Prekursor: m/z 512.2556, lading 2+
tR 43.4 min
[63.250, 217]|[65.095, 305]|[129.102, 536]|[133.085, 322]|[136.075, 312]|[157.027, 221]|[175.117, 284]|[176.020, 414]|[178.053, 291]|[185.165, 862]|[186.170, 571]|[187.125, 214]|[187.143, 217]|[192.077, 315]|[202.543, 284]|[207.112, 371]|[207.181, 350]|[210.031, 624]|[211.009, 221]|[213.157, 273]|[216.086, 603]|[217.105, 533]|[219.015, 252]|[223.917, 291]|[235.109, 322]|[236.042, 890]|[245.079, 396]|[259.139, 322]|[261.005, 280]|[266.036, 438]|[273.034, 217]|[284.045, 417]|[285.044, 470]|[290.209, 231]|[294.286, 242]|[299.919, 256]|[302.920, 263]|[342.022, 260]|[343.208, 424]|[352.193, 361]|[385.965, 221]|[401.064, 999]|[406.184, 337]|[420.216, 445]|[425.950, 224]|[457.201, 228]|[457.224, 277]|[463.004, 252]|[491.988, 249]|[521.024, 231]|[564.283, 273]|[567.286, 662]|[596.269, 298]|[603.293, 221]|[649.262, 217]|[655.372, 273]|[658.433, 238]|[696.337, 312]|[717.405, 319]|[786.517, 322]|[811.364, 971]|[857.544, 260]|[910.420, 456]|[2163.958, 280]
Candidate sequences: {"LVDEFGSTR": "confident"}
Modifications: none
Theoretical neutral mass: 1022.5033 Da
Error: -6.5 ppm
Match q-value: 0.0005
Source protein: DNA-directed RNA polymerase I subunit rpa49 (CHLRE_01g070567v5, A0A2K3E8L0)
Position in protein: 152-160
Protein's organism: Chlamydomonas reinhardtii
Neutral mass: 1022.497 Da
Order not fixed by the main ion series: G6-T8
Labelled peaks:
811.364	y7
185.165	a2
567.286	y5
910.420	y8
420.216	y4
406.184	y7++
259.139	y2-NH3
696.337	y6
175.117	y1
457.224	b4
213.157	b2

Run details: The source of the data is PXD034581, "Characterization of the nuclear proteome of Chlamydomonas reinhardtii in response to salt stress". The sample material stems from Chlamydomonas reinhardtii. Conditions of this sample: strain: CC-503 cw92 mt+; material: cells; extract: nuclear proteins; medium: TAP medium; time: 24 h. The protease used was trypsin. Acquisition instrument: maXis.